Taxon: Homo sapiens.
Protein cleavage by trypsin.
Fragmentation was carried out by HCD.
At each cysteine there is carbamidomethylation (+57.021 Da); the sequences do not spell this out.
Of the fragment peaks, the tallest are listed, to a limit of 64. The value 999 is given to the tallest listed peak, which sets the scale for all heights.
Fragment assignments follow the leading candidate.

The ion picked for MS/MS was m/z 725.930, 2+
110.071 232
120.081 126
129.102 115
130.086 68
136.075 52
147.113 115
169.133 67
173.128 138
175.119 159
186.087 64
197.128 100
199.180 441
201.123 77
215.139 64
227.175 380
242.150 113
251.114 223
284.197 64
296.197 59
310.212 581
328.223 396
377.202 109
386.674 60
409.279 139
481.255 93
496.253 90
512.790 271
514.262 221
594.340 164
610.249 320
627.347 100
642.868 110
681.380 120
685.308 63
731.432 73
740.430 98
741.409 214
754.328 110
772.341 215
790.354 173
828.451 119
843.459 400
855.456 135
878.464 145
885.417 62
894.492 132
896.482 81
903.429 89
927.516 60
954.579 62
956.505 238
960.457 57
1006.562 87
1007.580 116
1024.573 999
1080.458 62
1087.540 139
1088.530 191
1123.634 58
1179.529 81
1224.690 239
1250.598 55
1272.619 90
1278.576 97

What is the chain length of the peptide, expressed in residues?
Residues: 12.

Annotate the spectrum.
* 110.07 = Imm-H
* 120.08 = Imm-F
* 129.10 = y1-H2O
* 130.09 = y1-NH3
* 147.11 = y1
* 169.13 = internal-VP-CO
* 173.13 = internal-TV-CO
* 197.13 = internal-VP
* 199.18 = a2
* 201.12 = internal-TV
* 215.14 = internal-IT
* 227.18 = b2
* 296.20 = internal-VPV
* 310.21 = b3-H2O
* 328.22 = b3
* 409.28 = b4-H2O
* 481.26 = internal-PVFH
* 512.79 = y8^2
* 594.34 = internal-PVFHL
* 681.38 = y5
* 741.41 = internal-PVFHLF
* 828.45 = y6
* 927.52 = y7
* 1024.57 = y8
* 1123.63 = y9
* 1224.69 = y10

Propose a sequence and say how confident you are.
IITVPVFHLFHK - confident, 99%

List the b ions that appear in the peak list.
b2 and b3.